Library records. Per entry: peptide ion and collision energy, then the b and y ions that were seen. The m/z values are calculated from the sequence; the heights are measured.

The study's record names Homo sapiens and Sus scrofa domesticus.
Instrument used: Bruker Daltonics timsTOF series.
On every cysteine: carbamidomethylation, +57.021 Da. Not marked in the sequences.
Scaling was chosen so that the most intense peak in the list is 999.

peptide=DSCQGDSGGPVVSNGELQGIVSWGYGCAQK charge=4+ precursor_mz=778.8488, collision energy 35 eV
346.208 (Intensität 490) [y3] 363.097 (Intensität 599) [b3] 491.155 (Intensität 410) [b4] 506.239 (Intensität 599) [y4] 563.261 (Intensität 999) [y5] 663.204 (Intensität 859) [b6]
726.324 (Intensität 509) [y6] 750.236 (Intensität 609) [b7] 783.345 (Intensität 519) [y7] 807.257 (Intensität 230) [b8] 864.279 (Intensität 569) [b9] 876.922 (Intensität 619) [y16 2+]
969.425 (Intensität 849) [y8] 977.460 (Intensität 639) [y18 2+] 1056.457 (Intensität 480) [y9] 1060.400 (Intensität 410) [b11] 1155.525 (Intensität 450) [y10] 1159.468 (Intensität 470) [b12]

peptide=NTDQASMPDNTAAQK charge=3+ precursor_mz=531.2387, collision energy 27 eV
331.125 (Intensität 547) [b3] 422.712 (Intensität 999) [y8 2+] 459.183 (Intensität 235) [b4] 518.293 (Intensität 375) [y5] 530.221 (Intensität 395) [b5] 617.253 (Intensität 305) [b6]
632.336 (Intensität 255) [y6] 747.363 (Intensität 344) [y7] 748.293 (Intensität 57) [b7] 844.416 (Intensität 611) [y8] 960.373 (Intensität 375) [b9] 1133.526 (Intensität 420) [y11]

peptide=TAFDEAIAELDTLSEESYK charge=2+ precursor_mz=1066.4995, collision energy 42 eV
526.251 (Intensität 929) [y4] 564.230 (Intensität 985) [b5] 635.267 (Intensität 774) [b6] 655.293 (Intensität 520) [y5] 742.325 (Intensität 633) [y6] 748.351 (Intensität 718) [b7]
819.388 (Intensität 506) [b8] 855.409 (Intensität 366) [y7] 948.431 (Intensität 535) [b9] 956.457 (Intensität 999) [y8] 1071.484 (Intensität 127) [y9] 1313.611 (Intensität 310) [y11]
1384.648 (Intensität 844) [y12] 1568.769 (Intensität 661) [y14]

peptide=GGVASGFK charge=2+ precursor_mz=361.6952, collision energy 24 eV
214.119 (Intensität 329) [b3] 294.181 (Intensität 225) [y2] 351.203 (Intensität 215) [y3] 438.235 (Intensität 370) [y4] 509.272 (Intensität 999) [y5] 608.340 (Intensität 259) [y6]
665.362 (Intensität 205) [y7]

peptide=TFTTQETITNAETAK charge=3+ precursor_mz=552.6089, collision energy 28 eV
218.150 (Intensität 484) [y2] 249.123 (Intensität 308) [b2] 319.198 (Intensität 207) [y3] 350.171 (Intensität 356) [b3] 424.230 (Intensität 367) [y8 2+] 448.240 (Intensität 340) [y4]
451.219 (Intensität 324) [b4] 519.277 (Intensität 260) [y5] 579.277 (Intensität 282) [b5] 633.320 (Intensität 632) [y6] 708.320 (Intensität 234) [b6] 734.368 (Intensität 999) [y7]
809.368 (Intensität 420) [b7] 847.452 (Intensität 298) [y8] 922.452 (Intensität 53) [b8] 948.500 (Intensität 351) [y9] 1077.542 (Intensität 313) [y10] 1205.601 (Intensität 308) [y11]

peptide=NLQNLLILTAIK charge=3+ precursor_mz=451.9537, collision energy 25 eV
260.197 (Intensität 669) [y2] 356.193 (Intensität 639) [b3] 432.282 (Intensität 999) [y4] 470.236 (Intensität 227) [b4] 545.366 (Intensität 505) [y5] 583.320 (Intensität 196) [b5]
658.450 (Intensität 999) [y6] 771.534 (Intensität 968) [y7] 884.618 (Intensität 443) [y8]

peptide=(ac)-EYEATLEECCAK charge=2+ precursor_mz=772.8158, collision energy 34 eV
218.150 (Intensität 481) [y2] 335.124 (Intensität 891) [b2] 378.181 (Intensität 578) [y3] 464.166 (Intensität 999) [b3] 535.203 (Intensität 987) [b4] 538.211 (Intensität 842) [y4]
636.251 (Intensität 770) [b5] 667.254 (Intensität 229) [y5] 796.296 (Intensität 819) [y6] 909.380 (Intensität 686) [y7] 1010.428 (Intensität 457) [y8] 1081.465 (Intensität 638) [y9]
1210.508 (Intensität 530) [y10]